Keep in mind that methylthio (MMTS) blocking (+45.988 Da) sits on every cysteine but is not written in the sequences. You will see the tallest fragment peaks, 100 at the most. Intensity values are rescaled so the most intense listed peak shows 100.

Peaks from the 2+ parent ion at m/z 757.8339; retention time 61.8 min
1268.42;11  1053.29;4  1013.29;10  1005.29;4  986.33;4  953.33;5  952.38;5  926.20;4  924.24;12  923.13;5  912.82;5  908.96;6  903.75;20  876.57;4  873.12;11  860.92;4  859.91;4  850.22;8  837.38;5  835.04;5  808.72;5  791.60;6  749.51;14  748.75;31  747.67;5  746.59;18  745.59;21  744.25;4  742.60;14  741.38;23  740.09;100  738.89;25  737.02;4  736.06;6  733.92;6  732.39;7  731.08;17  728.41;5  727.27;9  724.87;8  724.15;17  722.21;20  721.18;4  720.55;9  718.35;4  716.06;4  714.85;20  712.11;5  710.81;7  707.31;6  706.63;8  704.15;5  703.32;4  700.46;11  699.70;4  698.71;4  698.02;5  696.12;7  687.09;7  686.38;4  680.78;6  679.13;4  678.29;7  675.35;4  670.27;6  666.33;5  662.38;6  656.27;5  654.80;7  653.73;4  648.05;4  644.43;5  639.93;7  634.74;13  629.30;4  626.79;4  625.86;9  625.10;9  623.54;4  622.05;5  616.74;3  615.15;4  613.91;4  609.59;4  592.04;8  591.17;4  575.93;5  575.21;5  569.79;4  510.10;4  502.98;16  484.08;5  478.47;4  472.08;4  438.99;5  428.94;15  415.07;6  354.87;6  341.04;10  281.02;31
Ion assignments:
y3 438.99
y4 510.10
y5 625.10
y6 724.15
y7 837.38
y8 924.24
y9 1053.29
y11 1268.42
y11++ 634.74
b5 591.17
b6 678.29
b9 1005.29
y11-H2O++ 625.86
p-H2O++ 748.75
b6 M+1 679.13
Assignment: FVTNESLVDACDR (prob. 99%)
Modifications: only the fixed ones
Elemental formula: C62H99N17O23S2
Mass error: -0.6 ppm
Share of listed intensity explained: 16%
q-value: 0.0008
Protein match: 2,3-bisphosphoglycerate-independent phosphoglycerate mutase (ipgm-1, G5EFZ1)
Protein positions: 115-127
Observed mass: 1513.653 Da

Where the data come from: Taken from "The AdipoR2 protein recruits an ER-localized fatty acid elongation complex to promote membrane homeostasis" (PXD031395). The study's record names Caenorhabditis elegans and Homo sapiens. Experimental condition: material: whole worms; genotype: HA::PAQR-2 (endogenous tag); extract: anti-HA immunoprecipitate; method: Orbitrap Fusion, CID ion trap. The digesting enzyme was trypsin. The fragmentation method was CID. Fragment m/z values are accurate only to about 0.5.